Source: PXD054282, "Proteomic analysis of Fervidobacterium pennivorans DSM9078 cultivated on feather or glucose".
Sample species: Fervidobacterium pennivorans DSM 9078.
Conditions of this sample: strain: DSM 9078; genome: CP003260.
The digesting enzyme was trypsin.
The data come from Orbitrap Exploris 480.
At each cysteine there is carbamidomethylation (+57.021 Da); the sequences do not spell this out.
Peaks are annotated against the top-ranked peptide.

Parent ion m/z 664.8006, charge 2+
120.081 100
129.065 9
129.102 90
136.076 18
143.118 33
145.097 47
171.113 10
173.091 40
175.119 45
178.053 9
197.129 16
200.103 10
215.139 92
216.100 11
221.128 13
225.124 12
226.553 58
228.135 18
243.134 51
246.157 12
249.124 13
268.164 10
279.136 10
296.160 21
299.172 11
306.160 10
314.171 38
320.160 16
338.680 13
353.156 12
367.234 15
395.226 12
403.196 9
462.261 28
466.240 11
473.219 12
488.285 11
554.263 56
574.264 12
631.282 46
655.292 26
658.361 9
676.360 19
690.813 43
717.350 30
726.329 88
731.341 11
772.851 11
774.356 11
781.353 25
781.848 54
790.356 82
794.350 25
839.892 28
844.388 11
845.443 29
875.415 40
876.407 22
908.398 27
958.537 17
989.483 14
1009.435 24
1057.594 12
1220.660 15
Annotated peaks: 279.136 [y2 +IM(+15.99)], 473.219 [y4 +GH], 574.264 [y5 +T], 631.282 [y6 +G], 794.350 [y7 +Y], 908.398 [y8 +N], 1009.435 [y9 +T], 173.091 [b2 +TA], 320.160 [b3 +F], 215.139 [y2-CH4SO], 844.388 [y8-CH4SO], 403.196 [b4-H2O], 145.097 [a2], 353.156 [internal-GTGH], 120.081 [F immonium], 136.076 [Y immonium]
Ranked matches: {"TAFTNYGTGHIM(+15.99)": "95%"}
Monoisotopic mass: 1327.5867 Da
Bond coverage: 8 of 11
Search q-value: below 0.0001
From protein: Maltose/maltodextrin transport system permease protein (Ferpe_0983, H9UC50)
Position in protein: 81-92
Organism: Fervidobacterium pennivorans
Termini: one end was not made by the enzyme
Order not shown by the fragments: T1-A2, G9-H10, I11-M12